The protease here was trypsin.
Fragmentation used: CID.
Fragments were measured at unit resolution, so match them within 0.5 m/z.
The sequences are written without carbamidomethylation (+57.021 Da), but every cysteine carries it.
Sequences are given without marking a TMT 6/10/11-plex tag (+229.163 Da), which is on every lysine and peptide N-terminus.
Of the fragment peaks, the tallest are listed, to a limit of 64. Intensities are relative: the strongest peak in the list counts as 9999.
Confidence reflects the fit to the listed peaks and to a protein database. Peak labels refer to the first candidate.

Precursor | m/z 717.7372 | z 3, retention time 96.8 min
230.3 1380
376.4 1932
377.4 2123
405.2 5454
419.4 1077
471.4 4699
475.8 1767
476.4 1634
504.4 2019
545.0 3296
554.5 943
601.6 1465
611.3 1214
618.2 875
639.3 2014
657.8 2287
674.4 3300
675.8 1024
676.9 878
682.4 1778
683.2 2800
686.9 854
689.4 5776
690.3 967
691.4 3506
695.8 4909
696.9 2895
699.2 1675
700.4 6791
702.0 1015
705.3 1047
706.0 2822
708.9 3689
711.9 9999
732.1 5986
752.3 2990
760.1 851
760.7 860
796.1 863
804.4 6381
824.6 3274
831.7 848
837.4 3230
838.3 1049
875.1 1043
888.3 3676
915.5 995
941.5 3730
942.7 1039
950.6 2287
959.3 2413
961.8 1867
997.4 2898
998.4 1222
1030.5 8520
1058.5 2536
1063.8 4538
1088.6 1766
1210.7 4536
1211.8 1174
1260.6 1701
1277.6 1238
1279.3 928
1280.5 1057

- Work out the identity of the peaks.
  376.4 y1
504.4 y2
689.4 y4
804.4 y5
941.5 y6
471.4 y6²⁺
1088.6 y7
545.0 y7²⁺
601.6 y8²⁺
657.8 y9²⁺
554.5 b4
611.3 b5
837.4 b7
419.4 b7²⁺
950.6 b8
475.8 b8²⁺
1063.8 b9
1210.7 b10
674.4 b11²⁺
732.1 b12²⁺
760.7 b13²⁺
824.6 b14²⁺
888.3 b15²⁺
711.9 precursor-H2O³⁺
690.3 y4 isotope
838.3 b7 isotope
1211.8 b10 isotope

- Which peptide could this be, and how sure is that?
  PGGLGPELLFHDGQQK
How sure: confident, 99%

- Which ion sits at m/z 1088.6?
  The peak at m/z 1088.6 is the ion y7, which here means the last 7 residues (FHDGQQK), charge 1+.

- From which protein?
  Zinc finger MYM-type protein 3 (Zmym3, Q9JLM4), residues 464 to 479.